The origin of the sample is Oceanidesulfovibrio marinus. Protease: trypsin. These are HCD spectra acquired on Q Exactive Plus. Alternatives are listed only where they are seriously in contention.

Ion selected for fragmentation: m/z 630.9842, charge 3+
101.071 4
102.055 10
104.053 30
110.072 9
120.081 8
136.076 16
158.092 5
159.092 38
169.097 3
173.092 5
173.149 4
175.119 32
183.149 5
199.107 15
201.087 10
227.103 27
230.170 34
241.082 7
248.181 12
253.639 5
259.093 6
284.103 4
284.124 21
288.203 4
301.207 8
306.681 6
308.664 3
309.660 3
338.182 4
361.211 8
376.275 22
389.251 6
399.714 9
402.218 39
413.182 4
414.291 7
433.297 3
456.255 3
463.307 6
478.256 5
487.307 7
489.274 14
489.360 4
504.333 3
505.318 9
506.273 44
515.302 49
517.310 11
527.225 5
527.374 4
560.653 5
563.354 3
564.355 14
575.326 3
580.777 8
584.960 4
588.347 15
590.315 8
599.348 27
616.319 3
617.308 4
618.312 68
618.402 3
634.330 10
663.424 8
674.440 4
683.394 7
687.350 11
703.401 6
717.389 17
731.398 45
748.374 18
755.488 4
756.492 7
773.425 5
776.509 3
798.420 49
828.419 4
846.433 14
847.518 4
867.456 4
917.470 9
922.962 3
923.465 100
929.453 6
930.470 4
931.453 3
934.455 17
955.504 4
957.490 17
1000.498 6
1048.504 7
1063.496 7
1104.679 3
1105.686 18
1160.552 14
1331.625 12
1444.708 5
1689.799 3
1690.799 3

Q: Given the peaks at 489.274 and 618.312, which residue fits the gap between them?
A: The residue mass of glutamate (E) is 129.043, which matches the gap of 129.038.

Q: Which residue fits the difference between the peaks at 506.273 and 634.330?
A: A gap of 128.057 fits glutamine (Q), residue mass 128.059.

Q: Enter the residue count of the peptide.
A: A total of 13 residues.

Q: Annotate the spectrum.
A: 175.119 [y(1) +R]; 338.182 [y(2) +Y]; 506.273 [y(4) +PA]; 253.639 [y(4)^2]; 634.330 [y(5) +Q]; 748.374 [y(6) +N]; 934.455 [y(7) +W]; 1063.496 [y(8) +E]; 1160.552 [y(9) +P]; 580.777 [y(9)^2]; 361.211 [b(1) +(+229.16)-M]; 489.274 [b(2) +Q]; 618.312 [b(3) +E]; 731.398 [b(4) +L]; 957.490 [b(6) +PE]; 158.092 [y(1)-NH3]; 617.308 [y(5)-NH3]; 590.315 [a(3)]; 703.401 [a(4)]; 413.182 [internal PEW]; 527.225 [internal PEWN]; 101.071 [imm. Q]; 102.055 [imm. E]; 104.053 [imm. M]; 136.076 [imm. Y]; 159.092 [imm. W]; 230.170 [tag ion]

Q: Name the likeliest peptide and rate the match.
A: {"(+229.16)-MQELPEWNQPAYR": "99%"}